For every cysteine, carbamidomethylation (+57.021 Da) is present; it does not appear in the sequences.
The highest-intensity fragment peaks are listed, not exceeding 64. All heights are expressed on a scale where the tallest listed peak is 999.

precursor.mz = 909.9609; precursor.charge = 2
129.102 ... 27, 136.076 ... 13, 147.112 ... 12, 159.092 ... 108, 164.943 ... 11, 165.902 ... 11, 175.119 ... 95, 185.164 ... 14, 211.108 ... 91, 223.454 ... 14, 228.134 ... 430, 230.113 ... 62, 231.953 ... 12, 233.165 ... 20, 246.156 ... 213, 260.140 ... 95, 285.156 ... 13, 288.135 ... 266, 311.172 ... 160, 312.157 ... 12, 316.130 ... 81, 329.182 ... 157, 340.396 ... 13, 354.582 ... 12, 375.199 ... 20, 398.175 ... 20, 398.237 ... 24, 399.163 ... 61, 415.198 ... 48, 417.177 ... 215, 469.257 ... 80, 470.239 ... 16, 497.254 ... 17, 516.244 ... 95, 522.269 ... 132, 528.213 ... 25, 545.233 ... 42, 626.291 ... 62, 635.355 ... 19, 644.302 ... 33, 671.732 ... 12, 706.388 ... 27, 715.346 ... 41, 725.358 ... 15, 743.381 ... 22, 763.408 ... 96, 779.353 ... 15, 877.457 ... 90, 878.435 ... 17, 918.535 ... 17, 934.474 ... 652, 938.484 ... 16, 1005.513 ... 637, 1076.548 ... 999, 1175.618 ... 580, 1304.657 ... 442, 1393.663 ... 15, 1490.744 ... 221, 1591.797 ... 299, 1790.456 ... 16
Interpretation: VQTWEVAAGNGAIFEAR, 99%
Molecular formula: C81H123N23O25; Calculated mass: 1817.9060 Da; Explained intensity: 93%; Backbone bonds with an ion: 15 of 16; Source protein: Copper-containing nitrite reductase (NVIE_019250, A0A060HHW1); Protein positions: 259-275; Observed mass: 1817.907 Da; Residues whose order the peaks leave open: V1-Q2
Identified fragments: y1 = 175.119; y2 = 246.156; y3 = 375.199; y4 = 522.269; y5 = 635.355; y6 = 706.388; y7 = 763.408; y8 = 877.457; y9 = 934.474; y10 = 1005.513; y11 = 1076.548; y12 = 1175.618; y13 = 1304.657; y14 = 1490.744; y15 = 1591.797; b2 = 228.134; b3 = 329.182; b5 = 644.302; b6 = 743.381; b2-NH3 = 211.108; b3-H2O = 311.172; b3-NH3 = 312.157; b4-H2O = 497.254; b5-H2O = 626.291; b6-H2O = 725.358; int QT = 230.113; int TW-CO = 260.140; int TW = 288.135; int WE = 316.130; int TWE-H2O = 399.163; int WEV = 415.198; int TWE = 417.177; int TWEV = 516.244; int QTWE = 545.233; W immonium = 159.092

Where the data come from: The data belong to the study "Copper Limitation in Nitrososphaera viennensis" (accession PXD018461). The biological material was derived from Nitrososphaera viennensis EN76. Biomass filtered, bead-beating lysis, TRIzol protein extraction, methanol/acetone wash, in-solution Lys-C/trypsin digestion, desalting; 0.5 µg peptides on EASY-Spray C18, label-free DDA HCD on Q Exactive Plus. Recorded for this sample: strain: EN76; material: cells; treatment: copper limitation (TETA chelator); time: 13 days; extract: TRIzol protein extract. Proteins were cut into peptides with trypsin. Tandem mass spectra were obtained on Q Exactive Plus. Charge deconvolution was applied to those fragments whose charge was readable.